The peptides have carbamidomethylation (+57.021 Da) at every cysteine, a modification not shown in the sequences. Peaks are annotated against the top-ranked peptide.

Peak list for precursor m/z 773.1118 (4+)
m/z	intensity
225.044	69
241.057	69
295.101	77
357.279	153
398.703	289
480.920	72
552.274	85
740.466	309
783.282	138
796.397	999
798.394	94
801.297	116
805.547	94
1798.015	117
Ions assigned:
796.397	b8
398.703	b8++
First choice: AFGYSAKACELNDAKGCYALAAFYNEGK (0.60) or something unlisted (0.40)

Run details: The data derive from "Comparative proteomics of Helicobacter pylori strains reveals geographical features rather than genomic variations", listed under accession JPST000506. The sample: organism: Helicobacter pylori. enzyme=trypsin.